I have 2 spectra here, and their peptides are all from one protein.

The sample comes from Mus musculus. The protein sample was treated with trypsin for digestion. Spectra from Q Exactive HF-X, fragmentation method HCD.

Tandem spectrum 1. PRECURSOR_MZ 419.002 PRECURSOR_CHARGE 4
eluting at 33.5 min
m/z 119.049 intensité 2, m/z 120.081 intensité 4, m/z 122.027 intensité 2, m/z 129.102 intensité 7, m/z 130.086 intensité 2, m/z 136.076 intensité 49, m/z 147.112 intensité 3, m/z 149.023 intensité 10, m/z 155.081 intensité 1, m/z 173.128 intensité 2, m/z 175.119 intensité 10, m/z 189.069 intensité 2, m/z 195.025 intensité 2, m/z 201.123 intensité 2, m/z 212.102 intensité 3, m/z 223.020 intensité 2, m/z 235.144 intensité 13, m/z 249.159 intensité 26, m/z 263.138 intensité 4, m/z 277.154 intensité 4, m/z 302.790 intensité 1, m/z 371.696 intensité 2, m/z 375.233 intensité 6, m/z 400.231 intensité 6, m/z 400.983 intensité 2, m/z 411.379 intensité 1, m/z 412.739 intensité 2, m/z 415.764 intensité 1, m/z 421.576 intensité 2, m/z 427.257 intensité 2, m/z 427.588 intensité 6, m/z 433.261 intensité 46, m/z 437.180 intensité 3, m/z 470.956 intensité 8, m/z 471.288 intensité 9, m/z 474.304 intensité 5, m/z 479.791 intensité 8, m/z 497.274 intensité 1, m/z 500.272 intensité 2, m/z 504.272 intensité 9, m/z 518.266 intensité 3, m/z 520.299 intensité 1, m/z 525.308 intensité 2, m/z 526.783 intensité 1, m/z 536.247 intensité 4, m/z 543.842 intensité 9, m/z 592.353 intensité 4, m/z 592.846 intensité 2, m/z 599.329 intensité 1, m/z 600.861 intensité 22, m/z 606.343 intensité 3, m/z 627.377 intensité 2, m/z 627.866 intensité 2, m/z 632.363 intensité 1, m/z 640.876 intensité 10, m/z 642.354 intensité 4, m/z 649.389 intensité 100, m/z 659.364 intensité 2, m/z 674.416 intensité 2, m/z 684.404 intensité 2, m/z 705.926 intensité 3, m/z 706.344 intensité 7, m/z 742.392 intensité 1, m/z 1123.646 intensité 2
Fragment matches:
mz,ion
175.119,y(1) +R
375.233,y(3) +TV
474.304,y(4) +V
674.416,y(6) +TV
415.764,y(7)²⁺ +R
479.791,y(8)²⁺ +Q
543.842,y(9)²⁺ +K
600.861,y(10)²⁺ +N
649.389,y(11)²⁺ +P
433.261,y(11)³⁺
705.926,y(12)²⁺ +L
470.956,y(12)³⁺
525.308,y(13)³⁺ +Y
263.138,b(2) +VY
592.353,y(10)-NH3²⁺
640.876,b(11)-H2O²⁺
235.144,a(2)
173.128,int(TV-CO)
201.123,int(TV)
212.102,int(PN)
249.159,int(YL-CO)
277.154,int(YL)
136.076,Y immonium
471.288,y(12)³⁺ 13C
Candidate: VYLPNKQRTVVTVR - very strong, 99%

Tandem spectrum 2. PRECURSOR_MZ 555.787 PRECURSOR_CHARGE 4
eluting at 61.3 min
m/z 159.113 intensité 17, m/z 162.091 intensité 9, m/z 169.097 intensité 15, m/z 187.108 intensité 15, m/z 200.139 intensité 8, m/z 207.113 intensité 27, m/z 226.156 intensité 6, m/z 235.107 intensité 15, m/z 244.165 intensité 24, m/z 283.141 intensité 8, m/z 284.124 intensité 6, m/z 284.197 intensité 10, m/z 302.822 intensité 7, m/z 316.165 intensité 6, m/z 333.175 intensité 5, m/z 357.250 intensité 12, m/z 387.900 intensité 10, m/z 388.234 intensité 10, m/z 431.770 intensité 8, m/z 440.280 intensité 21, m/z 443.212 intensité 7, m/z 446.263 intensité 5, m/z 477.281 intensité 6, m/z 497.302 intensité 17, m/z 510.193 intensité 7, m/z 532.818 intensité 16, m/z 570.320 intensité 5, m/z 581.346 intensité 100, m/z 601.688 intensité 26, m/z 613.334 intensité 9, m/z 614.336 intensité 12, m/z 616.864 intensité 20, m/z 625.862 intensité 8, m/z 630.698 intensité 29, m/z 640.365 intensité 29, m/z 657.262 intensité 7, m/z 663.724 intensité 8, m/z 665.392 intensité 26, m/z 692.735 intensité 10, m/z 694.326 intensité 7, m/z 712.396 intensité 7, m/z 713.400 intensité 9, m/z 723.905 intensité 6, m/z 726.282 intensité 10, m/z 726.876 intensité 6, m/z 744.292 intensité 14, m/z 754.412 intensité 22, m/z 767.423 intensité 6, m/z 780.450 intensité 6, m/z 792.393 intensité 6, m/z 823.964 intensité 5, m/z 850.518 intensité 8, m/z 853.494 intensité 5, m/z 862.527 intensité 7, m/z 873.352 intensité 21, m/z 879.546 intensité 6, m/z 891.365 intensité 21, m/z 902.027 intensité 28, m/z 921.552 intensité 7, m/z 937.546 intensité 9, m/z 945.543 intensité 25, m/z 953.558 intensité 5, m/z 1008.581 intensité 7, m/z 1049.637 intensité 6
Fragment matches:
mz,ion
879.546,y(7)
440.280,y(7)²⁺
497.302,y(8)²⁺ +N
532.818,y(9)²⁺ +A
581.346,y(10)²⁺ +P
387.900,y(10)³⁺
616.864,y(11)²⁺ +A
665.392,y(12)²⁺ +P
510.193,b(4)
657.262,b(5) +F
744.292,b(6) +S
891.365,b(7) +F
862.527,y(7)-NH3
431.770,y(7)-NH3²⁺
726.282,b(6)-H2O
873.352,b(7)-H2O
283.141,int(PAN)
316.165,int(FPA)
388.234,y(10)³⁺ 13C
Candidate: DQEHFSFPAPANPPLQRIR - very strong, 99%

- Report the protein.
  Serine/threonine-protein kinase A-Raf (Araf, P04627).

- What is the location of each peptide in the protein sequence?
  VYLPNKQRTVVTVR (23-36), DQEHFSFPAPANPPLQRIR (193-211).

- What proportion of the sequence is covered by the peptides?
  5% of the protein: 33 of 604 residues.